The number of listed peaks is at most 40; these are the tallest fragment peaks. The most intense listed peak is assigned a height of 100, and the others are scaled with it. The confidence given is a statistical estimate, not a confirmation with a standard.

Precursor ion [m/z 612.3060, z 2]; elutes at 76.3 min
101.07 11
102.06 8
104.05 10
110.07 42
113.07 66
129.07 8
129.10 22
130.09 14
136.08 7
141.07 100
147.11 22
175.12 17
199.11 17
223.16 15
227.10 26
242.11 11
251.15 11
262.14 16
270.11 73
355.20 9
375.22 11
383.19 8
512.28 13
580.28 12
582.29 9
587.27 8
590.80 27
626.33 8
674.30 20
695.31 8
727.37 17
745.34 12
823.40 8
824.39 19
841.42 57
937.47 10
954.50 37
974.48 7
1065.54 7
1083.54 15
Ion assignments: 147.11 y1, 262.14 y2, 375.22 y3, 512.28 y4, 626.33 y5, 727.37 y6, 841.42 y7, 954.50 y8, 1083.54 y9, 141.07 b1, 270.11 b2, 383.19 b3, 129.10 y1-H2O, 130.09 y1-NH3, 823.40 y7-H2O, 824.39 y7-NH3, 937.47 y8-NH3, 1065.54 y9-H2O, 113.07 a1, 242.11 a2, 355.20 a3, 223.16 int(HL-CO), 251.15 int(HL), 102.06 immonium E, 110.07 immonium H
Best hit: [Carbamyl]-PEINTNHLDK
ID confidence: very strong, 99%
PTMs: carbamylation on the N-terminus
Formula: C51H82N16O19
Calculated monoisotopic mass: 1222.5942 Da
Explained intensity: 76%
Bonds covered: 9 of 9
Organism: Homo sapiens

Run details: Source organism: Homo sapiens. Sample details: material: cell line; strain: KURAMOCHI. The digestion used trypsin. Precursors were fragmented using HCD.